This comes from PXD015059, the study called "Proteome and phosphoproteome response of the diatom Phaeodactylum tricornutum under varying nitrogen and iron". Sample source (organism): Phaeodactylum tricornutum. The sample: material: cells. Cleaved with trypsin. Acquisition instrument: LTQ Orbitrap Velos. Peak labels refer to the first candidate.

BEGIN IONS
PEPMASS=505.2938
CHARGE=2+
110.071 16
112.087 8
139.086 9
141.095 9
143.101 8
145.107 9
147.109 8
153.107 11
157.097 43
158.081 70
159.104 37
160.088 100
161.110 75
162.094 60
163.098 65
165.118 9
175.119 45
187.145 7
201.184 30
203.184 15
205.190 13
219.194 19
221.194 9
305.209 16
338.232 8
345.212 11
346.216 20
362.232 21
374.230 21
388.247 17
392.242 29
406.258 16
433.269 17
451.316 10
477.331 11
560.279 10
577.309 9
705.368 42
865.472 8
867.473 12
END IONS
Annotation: y_1 +R (175.119), y_5 (577.309), b_1 +[iTRAQ8plex]-G (362.232), b_2 +A (433.269), y_5-NH3 (560.279), immonium R-NH3 (112.087)
Best match: [iTRAQ8plex]-GAPTGFR
Match confidence: 0.90
Elemental formula: C38[13C]7H72N13[15N]O12 | Precursor mass error: +7.0 ppm | Share of listed intensity explained: 12% | Source protein: formate--tetrahydrofolate ligase (FTHFS, B7G9X0) | Residues: 611-617 | Observed mass: 1008.573 Da